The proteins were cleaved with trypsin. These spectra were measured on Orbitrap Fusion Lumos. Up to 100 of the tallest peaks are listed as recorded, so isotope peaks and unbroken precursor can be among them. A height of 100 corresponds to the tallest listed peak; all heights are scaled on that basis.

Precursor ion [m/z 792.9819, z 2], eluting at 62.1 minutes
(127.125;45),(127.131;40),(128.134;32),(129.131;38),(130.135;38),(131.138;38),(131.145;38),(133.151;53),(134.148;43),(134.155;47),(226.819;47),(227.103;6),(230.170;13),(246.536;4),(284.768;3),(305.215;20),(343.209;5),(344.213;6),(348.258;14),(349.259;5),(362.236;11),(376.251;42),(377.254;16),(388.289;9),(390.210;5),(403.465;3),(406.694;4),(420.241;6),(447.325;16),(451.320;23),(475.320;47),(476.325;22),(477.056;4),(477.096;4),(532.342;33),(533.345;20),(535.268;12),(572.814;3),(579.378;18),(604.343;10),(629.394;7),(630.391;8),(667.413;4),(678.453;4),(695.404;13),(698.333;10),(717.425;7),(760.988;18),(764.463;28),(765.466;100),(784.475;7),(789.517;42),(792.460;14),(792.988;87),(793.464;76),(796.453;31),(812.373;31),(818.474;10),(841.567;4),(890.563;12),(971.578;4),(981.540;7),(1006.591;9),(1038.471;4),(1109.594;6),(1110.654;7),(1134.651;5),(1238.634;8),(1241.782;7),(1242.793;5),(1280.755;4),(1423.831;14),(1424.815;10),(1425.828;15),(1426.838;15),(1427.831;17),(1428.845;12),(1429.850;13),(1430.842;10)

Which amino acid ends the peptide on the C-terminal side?
It is lysine (K).

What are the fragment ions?
451.320 y1 +K(tmtpro)
579.378 y2 +Q
789.517 y4 +PI
890.563 y5 +T
1110.654 y7 +GY
362.236 b1 +(tmtpro)-G
475.320 b2 +L
532.342 b3 +G
695.404 b4 +Y
796.453 b5 +T
1006.591 b7 +PI
1134.651 b8 +Q
447.325 a2
667.413 a4
784.475 prec-NH3^2
792.988 prec^2
305.215 whole tag
127.125 tag reporter
127.131 tag reporter
128.134 tag reporter
129.131 tag reporter
130.135 tag reporter
131.138 tag reporter
131.145 tag reporter
133.151 tag reporter
134.148 tag reporter
134.155 tag reporter
476.325 b2 iso1
533.345 b3 iso1

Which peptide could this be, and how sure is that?
(tmtpro)-GLGYTPIQK(tmtpro)
Estimated confidence: 0.99
Likely also present: (tmtpro)-DDYNPETEQYTLTISQR/3 at m/z 793.05, with y3 390.210, b2 535.268, y5 604.343, b3 698.333, y6 717.425, b4 812.373, y7 818.474, y8 981.540, b6 1038.471, y9 1109.594, y10 1238.634